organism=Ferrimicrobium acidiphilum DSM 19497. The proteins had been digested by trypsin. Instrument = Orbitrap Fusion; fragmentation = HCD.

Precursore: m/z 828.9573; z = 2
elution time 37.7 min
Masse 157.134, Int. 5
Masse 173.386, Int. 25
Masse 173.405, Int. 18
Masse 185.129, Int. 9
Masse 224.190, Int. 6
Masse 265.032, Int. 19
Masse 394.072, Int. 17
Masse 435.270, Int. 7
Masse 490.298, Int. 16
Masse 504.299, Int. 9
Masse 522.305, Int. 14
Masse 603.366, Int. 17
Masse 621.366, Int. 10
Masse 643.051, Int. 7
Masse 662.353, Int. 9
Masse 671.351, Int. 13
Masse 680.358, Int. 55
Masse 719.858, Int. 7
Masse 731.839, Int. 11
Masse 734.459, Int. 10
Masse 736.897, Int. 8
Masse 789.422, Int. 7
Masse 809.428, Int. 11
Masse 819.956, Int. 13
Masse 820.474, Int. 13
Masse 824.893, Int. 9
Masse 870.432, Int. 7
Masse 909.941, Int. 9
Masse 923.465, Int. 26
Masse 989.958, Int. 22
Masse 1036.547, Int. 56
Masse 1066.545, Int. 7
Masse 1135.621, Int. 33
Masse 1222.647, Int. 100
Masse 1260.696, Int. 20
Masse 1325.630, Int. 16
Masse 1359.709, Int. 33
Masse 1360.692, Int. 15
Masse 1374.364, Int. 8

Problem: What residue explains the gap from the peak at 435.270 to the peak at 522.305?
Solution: Difference 87.035, in line with serine (S) (residue mass 87.032).

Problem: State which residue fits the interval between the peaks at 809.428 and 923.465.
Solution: The residue mass of asparagine (N) is 114.043, which matches the gap of 114.037.

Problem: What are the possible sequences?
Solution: ALIHSVINFGDTITR, 99%

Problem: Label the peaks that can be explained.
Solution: 157.134 [a2], 185.129 [b2], 435.270 [b4], 490.298 [y4], 504.299 [b5-H2O], 522.305 [b5], 603.366 [b6-H2O], 621.366 [b6], 662.353 [y6], 671.351 [y12-H2O^2], 680.358 [y12^2], 734.459 [b7], 736.897 [y13^2], 809.428 [y7], 819.956 [precursor-H2O^2], 923.465 [y8], 1036.547 [y9], 1135.621 [y10], 1222.647 [y11], 1359.709 [y12]

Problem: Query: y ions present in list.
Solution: y4, y6, y7, y8, y9, y10, y11, y12 and y13.

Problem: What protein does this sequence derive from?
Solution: Magnesium and cobalt efflux protein CorC (corC, A0A0D8FS65), residues 189 to 203.